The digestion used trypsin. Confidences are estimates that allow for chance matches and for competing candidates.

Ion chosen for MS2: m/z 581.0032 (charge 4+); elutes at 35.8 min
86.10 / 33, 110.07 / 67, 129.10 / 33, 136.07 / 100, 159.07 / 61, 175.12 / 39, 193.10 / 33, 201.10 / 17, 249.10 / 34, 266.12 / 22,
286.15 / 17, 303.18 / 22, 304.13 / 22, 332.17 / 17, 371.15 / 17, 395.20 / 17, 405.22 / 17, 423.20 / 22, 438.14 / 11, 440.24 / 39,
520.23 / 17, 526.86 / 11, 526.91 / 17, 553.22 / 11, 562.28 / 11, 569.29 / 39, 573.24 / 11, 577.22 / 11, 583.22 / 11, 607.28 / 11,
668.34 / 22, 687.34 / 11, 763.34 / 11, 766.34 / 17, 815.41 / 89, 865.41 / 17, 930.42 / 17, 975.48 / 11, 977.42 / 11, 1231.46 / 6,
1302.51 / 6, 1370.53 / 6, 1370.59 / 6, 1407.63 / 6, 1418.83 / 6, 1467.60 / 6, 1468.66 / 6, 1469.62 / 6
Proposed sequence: DAASVHGESGMEGYDFVEHQR (0.90)
Calculated mass: 2319.9815 Da
Share of listed intensity explained: 47%
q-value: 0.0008
Observed mass: 2319.984 Da
Annotated peaks: 815.41: y_6; 110.07: imm. H; 159.07: a_2; 569.29: y_4; 175.12: y_1; 440.24: y_3; 266.12: HQ internal; 303.18: y_2; 423.20: y_3-NH3; 668.34: y_5; 286.15: y_2-NH3; 395.20: ASVH internal; 930.42: y_7; 577.22: b_12-H2O++; 1467.60: y_12